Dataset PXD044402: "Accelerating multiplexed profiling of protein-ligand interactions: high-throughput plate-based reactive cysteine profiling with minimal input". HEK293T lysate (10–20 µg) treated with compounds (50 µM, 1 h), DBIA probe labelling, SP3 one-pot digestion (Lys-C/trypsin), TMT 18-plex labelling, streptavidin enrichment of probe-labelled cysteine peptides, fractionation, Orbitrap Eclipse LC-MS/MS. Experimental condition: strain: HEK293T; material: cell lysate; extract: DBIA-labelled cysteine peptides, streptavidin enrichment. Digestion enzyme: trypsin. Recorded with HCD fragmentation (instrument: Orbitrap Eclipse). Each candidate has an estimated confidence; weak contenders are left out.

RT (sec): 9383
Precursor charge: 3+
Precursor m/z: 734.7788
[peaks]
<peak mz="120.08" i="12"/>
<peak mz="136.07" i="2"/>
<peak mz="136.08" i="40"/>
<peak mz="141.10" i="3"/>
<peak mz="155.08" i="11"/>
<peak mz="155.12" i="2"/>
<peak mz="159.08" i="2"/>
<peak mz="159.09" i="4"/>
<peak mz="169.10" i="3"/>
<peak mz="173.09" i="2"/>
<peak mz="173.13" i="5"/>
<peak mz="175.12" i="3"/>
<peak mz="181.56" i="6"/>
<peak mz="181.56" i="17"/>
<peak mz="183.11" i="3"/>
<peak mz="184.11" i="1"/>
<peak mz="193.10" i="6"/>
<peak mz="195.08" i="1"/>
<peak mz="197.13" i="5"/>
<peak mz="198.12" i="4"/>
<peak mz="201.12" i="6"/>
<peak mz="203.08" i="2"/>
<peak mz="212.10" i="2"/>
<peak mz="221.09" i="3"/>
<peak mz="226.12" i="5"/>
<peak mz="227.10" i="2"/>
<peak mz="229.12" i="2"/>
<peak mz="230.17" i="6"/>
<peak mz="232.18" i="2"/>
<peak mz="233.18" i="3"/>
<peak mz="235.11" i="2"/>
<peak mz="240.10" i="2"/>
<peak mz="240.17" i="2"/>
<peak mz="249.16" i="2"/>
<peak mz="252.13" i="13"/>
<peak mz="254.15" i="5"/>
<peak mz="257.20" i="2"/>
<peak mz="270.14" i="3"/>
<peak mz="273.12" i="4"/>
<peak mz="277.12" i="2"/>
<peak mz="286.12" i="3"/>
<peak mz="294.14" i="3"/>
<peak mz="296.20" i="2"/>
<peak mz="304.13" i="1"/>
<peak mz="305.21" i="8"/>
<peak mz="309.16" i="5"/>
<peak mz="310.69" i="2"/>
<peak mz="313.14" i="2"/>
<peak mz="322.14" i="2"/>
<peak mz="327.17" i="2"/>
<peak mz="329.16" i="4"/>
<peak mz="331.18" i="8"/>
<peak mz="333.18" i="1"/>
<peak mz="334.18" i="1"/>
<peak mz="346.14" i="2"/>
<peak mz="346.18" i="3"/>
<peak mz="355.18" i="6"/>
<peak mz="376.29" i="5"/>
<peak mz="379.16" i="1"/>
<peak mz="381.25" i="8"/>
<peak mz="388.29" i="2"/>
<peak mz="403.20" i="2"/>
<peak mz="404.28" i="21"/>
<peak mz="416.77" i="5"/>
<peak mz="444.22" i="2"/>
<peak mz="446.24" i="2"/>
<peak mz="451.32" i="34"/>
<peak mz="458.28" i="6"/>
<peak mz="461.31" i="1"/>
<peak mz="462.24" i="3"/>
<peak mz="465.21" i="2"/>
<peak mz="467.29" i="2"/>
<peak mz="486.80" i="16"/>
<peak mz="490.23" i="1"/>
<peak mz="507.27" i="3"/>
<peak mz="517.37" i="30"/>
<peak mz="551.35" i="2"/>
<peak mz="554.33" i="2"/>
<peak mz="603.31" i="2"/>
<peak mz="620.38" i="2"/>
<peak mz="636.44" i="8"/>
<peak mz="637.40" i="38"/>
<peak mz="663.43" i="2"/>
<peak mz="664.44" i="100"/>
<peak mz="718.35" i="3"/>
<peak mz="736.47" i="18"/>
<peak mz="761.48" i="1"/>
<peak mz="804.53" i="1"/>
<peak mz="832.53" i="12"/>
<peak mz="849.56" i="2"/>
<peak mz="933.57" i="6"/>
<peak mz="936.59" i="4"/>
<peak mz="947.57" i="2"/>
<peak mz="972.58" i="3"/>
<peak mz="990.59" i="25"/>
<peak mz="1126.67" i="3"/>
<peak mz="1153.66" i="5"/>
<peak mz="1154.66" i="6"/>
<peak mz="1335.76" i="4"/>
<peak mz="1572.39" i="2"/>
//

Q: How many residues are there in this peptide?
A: Residue count: 14.

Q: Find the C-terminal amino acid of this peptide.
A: Lysine, written K.

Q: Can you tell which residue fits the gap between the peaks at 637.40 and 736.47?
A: The residue matching the gap of 99.07 is valine (V), residue mass 99.07.

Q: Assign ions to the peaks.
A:
451.32,y1 +K(tmtpro)
637.40,y2 +W
736.47,y3 +V
849.56,y4 +I
936.59,y5 +S
404.28,b1 +(tmtpro)-V
517.37,b2 +L
664.44,b3 +F
761.48,b4 +P
832.53,b5 +A
933.57,b6 +T
990.59,b7 +G
1153.66,b8 +Y
620.38,y2-17
310.69,y2-17(2+)
416.77,y4-17(2+)
972.58,b7-18
1335.76,b10-18
376.29,a1
636.44,a3
804.53,a5
141.10,PA-28 internal
155.08,AT-18 internal
159.08,TG internal
169.10,PA internal
173.09,AT internal
173.13,LS-28 internal
183.11,LS-18 internal
193.10,GY-28 internal
201.12,LS internal
221.09,GY internal
252.13,PAT-18 internal
270.14,PAT internal
304.13,TGY-18 internal
322.14,TGY internal
327.17,PATG internal
334.18,GYL internal
603.31,PATGYL internal
120.08,imm F
136.08,imm Y
159.09,imm W
305.21,tag ion
1154.66,b8 iso1

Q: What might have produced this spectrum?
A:
1. (tmtpro)-VLFPATGYLSIVWK(tmtpro) (0.99)

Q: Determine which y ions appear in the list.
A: y1, y2, y3, y4 and y5.